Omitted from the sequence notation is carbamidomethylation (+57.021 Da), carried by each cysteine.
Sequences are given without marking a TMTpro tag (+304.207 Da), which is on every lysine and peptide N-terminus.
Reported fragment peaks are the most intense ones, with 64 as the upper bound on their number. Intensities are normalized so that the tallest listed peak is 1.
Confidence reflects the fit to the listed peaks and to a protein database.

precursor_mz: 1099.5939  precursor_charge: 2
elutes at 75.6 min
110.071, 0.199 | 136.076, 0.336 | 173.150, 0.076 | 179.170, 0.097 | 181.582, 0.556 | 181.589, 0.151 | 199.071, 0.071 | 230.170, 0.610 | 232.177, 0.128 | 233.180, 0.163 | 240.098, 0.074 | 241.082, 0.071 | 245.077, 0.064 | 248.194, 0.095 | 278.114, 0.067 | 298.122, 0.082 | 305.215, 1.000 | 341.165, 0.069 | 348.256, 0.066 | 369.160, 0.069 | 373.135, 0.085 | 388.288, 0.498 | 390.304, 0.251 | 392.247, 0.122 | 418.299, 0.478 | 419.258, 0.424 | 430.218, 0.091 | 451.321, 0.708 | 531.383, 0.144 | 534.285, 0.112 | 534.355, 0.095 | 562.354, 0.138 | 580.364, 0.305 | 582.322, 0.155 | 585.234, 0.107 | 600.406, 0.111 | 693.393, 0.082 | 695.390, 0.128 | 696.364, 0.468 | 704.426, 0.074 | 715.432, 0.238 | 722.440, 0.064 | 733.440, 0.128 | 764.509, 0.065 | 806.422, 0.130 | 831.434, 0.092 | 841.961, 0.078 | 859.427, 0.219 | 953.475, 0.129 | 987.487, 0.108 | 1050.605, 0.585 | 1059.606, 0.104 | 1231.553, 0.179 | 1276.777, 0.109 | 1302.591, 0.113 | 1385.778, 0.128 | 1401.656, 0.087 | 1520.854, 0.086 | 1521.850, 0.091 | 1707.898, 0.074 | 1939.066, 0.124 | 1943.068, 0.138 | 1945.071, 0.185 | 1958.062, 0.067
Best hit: LLS(+79.97)DKEEDEK (prob. 99%)
Mods: phosphorylation on S3; Molecular formula: C74[13C]21H160N15[15N]6O34P; Precursor error: +1.4 ppm; Matched intensity: 41%; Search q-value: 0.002; Source protein: RNA-binding protein, putative (PF3D7_0416000, Q8I1S7); Location: 50-59; Protein's organism: Plasmodium falciparum; Measured neutral mass: 2197.173 Da; Order taken from the database: S3-D4
Fragment ions:
m/z 305.215: whole tag
m/z 390.304: a(1)
m/z 418.299: b(1)
m/z 451.321: y(1)
m/z 531.383: b(2)
m/z 562.354: y(2)-H2O
m/z 580.364: y(2)
m/z 600.406: b(3)-H3PO4
m/z 693.393: y(6)^2+
m/z 695.390: y(3)
m/z 715.432: b(4)-H3PO4
m/z 806.422: y(4)-H2O
m/z 841.961: y(9)-H3PO4^2+
m/z 953.475: y(5)
m/z 1050.605: parent-H3PO4^2+
m/z 1276.777: b(6)-H3PO4
m/z 1385.778: y(6)
m/z 1520.854: b(8)-H3PO4
m/z 1521.850: b(8)-H3PO4 isotope

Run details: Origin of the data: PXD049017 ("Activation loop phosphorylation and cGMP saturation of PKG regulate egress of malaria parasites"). Source organism: Plasmodium falciparum 3D7. Recorded for this sample: strain: 3D7; material: schizonts; treatment: compound 2 for 2 h then washout for 15 min; extract: phosphopeptides (SMOAC TiO2 and Fe-NTA), high pH reversed-phase fraction; tmt mix: PKG-GFP control, pkg T695A and pkg T695E lines (rapamycin treated), 3 biological x 2 technical replicates; fraction: 4. Digestion protease: trypsin. The fragmentation method was HCD, and the measurements were made on Orbitrap Eclipse.